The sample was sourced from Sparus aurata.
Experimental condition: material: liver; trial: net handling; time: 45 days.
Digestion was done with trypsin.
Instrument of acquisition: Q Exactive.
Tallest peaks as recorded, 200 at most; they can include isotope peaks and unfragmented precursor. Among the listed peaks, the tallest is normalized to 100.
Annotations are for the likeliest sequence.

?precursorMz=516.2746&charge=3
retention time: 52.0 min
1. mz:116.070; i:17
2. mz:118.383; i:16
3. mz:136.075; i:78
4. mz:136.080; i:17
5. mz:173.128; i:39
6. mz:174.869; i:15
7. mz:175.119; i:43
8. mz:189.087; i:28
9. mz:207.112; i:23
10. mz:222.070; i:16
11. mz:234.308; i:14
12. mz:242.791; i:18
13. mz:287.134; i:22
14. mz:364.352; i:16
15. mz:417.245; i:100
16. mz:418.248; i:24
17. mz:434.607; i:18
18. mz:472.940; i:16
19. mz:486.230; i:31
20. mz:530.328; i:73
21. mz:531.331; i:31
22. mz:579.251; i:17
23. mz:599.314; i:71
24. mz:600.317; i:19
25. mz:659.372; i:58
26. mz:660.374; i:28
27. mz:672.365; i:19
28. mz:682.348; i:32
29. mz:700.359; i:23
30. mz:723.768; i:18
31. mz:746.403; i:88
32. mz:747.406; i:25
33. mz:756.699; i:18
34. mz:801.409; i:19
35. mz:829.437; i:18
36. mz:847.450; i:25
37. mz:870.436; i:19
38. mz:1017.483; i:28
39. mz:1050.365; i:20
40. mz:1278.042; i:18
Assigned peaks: 175.119 is y1, 189.087 is int. TS, 287.134 is y2-NH3, 417.245 is y3, 418.248 is y3+i, 486.230 is b4, 530.328 is y4, 531.331 is y4+i, 599.314 is b5, 600.317 is b5+i, 659.372 is y5, 660.374 is y5+i, 672.365 is a6, 682.348 is b6-H2O, 700.359 is b6, 746.403 is y6, 747.406 is y6+i, 801.409 is b7, 829.437 is y7-H2O, 847.450 is y7, 870.436 is b8-H2O, 1017.483 is b9
Candidate: EREALTTSELIER (99%)
Precursor error: +1.4 ppm | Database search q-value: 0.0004 | Protein: Metalloendopeptidase (LOC115586111, A0A671X9Q6) | Residues: 20-32 | Residues the ladder does not order: E1-A4, I11-E12